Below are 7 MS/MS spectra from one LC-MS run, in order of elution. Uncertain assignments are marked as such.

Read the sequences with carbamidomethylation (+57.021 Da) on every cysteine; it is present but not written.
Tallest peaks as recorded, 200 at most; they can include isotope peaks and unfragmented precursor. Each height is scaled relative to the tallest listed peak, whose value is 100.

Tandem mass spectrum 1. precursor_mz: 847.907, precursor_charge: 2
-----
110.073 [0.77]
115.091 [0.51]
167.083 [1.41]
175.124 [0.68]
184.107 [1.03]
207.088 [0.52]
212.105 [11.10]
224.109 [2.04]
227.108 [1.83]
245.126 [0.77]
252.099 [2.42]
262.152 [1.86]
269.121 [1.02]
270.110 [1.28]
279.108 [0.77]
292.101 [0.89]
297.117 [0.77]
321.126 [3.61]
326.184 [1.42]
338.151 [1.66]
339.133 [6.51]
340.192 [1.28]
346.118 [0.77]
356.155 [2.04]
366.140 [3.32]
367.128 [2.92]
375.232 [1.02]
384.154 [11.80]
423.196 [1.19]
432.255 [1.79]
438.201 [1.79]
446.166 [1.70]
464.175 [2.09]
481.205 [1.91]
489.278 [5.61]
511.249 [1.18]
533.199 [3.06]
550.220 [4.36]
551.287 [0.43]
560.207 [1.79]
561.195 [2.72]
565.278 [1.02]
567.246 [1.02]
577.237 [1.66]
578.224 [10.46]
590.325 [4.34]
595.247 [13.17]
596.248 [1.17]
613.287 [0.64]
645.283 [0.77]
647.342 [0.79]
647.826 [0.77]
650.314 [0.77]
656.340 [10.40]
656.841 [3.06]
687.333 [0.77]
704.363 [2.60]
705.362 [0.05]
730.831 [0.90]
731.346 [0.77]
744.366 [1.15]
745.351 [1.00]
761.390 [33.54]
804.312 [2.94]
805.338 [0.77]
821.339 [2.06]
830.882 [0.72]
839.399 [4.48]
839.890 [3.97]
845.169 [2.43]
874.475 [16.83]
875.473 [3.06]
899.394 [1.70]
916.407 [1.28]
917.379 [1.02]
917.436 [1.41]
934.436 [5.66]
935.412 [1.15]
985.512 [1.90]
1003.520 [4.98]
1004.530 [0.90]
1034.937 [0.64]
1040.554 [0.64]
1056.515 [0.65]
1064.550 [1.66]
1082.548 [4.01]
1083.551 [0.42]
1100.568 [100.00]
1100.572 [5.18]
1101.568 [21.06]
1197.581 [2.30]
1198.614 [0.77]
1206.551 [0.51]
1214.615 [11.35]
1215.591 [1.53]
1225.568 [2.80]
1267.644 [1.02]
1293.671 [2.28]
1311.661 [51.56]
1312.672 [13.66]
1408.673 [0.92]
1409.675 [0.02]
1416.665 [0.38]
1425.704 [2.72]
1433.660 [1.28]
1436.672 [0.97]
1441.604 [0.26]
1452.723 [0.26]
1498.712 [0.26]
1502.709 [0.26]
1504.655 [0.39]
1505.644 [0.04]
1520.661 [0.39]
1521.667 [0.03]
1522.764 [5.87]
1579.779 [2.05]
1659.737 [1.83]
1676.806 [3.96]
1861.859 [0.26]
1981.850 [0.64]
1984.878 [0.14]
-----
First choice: no reliable match

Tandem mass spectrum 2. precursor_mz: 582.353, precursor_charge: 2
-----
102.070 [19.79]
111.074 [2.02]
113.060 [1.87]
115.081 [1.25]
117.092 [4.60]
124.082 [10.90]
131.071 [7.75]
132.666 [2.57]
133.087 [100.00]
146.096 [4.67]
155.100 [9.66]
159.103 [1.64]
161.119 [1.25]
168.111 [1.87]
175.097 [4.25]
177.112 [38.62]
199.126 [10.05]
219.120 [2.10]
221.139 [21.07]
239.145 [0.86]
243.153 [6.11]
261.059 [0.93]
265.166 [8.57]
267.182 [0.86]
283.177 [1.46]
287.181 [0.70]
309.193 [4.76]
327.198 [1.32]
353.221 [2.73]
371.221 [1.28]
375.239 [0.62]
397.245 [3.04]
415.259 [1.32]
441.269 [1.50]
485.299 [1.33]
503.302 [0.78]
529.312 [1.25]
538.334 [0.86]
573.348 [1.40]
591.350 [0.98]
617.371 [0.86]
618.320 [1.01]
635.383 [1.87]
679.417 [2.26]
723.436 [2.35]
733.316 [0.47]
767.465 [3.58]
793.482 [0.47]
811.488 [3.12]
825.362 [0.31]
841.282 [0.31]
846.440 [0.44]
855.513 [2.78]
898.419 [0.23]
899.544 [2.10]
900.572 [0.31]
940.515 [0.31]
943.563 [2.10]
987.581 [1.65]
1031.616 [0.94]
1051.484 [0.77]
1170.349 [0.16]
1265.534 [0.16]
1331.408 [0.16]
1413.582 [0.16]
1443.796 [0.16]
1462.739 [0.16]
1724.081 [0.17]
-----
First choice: unidentified

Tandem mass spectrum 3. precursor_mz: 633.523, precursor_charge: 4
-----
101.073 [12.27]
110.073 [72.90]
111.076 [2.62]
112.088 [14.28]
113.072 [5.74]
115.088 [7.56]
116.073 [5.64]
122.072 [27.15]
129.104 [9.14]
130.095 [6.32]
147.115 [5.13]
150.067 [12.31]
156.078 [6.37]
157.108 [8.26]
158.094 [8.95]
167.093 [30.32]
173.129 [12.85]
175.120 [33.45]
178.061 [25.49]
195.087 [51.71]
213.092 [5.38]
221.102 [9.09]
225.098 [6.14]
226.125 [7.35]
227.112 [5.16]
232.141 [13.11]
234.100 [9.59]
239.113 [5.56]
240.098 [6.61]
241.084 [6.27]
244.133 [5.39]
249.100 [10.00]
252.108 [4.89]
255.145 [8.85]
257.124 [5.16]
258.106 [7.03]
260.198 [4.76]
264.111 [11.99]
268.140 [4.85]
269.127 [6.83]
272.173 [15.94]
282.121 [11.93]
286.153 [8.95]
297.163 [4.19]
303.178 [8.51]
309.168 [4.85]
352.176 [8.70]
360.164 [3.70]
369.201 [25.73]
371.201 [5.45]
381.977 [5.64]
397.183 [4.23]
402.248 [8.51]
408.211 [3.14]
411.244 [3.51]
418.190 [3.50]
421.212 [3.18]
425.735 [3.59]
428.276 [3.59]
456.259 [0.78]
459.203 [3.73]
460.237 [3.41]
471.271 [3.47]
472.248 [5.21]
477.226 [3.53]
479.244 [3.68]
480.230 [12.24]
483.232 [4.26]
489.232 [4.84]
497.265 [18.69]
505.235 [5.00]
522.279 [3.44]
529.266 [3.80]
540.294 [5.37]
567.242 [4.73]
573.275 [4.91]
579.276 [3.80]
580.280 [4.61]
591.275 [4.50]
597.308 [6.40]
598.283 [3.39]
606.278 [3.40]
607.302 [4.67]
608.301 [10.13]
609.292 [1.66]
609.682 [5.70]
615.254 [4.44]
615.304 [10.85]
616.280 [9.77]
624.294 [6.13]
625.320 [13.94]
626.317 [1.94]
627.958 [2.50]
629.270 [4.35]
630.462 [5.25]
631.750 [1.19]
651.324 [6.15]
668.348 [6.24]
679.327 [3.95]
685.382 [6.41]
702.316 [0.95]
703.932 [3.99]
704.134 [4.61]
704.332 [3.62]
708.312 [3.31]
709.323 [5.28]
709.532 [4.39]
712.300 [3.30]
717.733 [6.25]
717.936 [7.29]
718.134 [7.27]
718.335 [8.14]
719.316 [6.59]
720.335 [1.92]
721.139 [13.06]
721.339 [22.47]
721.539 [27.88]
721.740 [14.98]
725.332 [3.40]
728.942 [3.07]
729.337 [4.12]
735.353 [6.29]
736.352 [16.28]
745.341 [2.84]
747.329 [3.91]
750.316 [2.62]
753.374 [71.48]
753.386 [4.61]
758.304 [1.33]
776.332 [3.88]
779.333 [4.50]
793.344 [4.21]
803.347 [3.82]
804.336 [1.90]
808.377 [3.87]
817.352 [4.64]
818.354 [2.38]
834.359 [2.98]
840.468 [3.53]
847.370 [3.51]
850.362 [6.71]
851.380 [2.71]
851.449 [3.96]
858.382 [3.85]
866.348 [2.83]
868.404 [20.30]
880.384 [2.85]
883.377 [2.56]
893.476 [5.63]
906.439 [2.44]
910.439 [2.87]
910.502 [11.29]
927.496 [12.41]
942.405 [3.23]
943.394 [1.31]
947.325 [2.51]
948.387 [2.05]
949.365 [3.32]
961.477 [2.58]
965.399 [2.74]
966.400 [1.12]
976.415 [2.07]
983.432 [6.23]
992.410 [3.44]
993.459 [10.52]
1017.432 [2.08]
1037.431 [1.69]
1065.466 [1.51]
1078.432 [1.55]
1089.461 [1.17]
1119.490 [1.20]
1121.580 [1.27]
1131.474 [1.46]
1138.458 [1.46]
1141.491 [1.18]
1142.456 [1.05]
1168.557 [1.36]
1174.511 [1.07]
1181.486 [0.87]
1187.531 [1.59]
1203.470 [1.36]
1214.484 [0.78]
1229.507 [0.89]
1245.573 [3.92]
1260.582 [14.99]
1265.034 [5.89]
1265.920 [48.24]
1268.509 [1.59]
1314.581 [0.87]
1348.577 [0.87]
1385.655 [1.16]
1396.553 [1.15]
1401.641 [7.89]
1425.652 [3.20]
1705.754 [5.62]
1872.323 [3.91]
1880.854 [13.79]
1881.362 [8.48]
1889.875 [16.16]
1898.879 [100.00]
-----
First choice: no peptide assigned

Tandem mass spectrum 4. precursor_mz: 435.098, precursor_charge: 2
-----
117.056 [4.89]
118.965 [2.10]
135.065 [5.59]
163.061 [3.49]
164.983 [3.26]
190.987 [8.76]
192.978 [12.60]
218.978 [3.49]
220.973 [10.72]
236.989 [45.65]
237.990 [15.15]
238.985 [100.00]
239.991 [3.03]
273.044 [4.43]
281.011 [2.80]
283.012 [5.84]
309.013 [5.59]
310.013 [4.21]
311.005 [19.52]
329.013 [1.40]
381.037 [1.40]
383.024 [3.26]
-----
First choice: unassigned

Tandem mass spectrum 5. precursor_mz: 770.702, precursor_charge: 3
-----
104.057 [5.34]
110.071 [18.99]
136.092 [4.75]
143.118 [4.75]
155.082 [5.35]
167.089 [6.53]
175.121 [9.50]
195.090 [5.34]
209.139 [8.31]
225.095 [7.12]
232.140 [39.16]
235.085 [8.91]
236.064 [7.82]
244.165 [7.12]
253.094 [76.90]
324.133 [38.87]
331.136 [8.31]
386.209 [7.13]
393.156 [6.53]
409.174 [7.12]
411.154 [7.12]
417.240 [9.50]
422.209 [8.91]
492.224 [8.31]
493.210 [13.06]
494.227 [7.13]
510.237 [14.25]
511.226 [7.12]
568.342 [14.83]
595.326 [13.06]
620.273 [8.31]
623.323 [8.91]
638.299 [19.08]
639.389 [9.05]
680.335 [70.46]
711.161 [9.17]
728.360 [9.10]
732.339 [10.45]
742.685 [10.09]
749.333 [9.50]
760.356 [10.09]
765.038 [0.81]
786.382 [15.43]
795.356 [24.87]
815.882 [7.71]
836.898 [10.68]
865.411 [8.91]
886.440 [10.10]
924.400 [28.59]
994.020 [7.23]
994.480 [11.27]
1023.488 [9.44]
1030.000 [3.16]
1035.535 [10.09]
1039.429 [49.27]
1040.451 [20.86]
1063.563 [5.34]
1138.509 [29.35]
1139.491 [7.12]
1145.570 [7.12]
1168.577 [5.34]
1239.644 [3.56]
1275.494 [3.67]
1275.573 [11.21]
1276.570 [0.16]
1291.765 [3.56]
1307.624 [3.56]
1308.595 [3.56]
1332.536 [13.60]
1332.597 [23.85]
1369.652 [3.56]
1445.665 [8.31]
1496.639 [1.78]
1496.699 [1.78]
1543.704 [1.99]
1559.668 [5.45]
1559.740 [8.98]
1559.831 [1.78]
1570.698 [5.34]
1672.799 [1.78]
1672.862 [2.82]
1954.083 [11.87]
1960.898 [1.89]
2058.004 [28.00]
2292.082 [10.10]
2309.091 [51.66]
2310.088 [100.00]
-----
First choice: no reliable match

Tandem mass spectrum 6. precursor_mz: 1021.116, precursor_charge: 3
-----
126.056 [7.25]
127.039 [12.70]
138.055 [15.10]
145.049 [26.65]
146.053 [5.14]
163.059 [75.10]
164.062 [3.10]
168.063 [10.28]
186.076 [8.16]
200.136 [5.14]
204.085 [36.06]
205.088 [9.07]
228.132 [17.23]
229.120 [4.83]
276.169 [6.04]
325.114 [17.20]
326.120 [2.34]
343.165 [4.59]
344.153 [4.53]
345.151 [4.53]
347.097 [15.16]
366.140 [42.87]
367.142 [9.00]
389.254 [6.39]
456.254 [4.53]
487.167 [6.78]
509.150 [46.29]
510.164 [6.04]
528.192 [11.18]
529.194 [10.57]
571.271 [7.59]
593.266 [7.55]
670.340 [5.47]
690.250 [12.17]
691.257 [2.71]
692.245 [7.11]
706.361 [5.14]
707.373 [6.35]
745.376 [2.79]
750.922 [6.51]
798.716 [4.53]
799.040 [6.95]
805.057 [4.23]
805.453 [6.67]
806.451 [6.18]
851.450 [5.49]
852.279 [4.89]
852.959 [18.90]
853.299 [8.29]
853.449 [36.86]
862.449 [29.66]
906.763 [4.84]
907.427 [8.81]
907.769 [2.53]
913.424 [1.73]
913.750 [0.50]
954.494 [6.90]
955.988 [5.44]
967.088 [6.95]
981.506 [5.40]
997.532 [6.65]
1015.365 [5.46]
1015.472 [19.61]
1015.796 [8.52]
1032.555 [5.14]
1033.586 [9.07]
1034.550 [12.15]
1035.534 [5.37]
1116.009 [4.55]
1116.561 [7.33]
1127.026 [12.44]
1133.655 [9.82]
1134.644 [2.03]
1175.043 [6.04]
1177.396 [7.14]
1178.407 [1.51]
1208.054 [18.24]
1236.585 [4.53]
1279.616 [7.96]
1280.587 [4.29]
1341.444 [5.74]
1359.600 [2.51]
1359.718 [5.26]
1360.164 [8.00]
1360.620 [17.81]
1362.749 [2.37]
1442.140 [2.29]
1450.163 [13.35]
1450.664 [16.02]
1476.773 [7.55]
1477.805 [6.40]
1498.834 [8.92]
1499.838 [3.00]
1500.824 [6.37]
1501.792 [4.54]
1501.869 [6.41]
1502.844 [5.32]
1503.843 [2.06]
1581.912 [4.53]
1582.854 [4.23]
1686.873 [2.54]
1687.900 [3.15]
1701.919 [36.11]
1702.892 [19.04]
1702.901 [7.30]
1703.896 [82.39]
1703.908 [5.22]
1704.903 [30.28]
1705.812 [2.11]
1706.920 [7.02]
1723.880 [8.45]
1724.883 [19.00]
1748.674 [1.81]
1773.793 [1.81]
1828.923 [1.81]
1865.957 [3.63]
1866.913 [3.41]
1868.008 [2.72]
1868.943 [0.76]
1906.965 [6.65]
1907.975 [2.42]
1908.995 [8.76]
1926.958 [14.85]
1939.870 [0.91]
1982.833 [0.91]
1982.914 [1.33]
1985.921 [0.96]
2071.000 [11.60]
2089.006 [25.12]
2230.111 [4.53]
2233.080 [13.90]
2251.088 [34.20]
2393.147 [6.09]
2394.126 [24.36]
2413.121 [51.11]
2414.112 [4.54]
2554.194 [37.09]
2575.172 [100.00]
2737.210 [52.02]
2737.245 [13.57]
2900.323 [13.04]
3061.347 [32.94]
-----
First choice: no peptide assigned

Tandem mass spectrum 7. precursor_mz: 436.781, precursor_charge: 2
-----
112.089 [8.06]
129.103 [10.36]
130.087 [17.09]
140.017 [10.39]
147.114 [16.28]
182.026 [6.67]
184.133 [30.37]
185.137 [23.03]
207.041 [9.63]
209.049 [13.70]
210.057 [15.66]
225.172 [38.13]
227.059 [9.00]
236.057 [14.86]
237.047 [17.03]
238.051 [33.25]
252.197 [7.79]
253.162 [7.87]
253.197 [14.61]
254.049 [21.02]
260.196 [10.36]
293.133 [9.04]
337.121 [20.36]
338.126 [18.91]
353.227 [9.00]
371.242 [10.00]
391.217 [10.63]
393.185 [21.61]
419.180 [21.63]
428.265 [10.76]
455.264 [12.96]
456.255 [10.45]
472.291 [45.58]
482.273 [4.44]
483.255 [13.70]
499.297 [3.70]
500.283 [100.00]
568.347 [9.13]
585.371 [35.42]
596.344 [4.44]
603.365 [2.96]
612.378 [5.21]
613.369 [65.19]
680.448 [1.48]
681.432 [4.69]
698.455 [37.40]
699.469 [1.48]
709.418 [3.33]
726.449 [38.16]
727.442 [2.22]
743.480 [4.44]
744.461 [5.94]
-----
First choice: no confident match

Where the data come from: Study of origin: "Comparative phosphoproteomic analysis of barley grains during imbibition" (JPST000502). Recorded for this sample: organism: Hordeum vulgare; strain: Golden Promise; material: embryo; extract: phosphopeptide enrichment (HAMMOC, titania). Proteins were digested with trypsin. Analysis was carried out on TripleTOF 5600.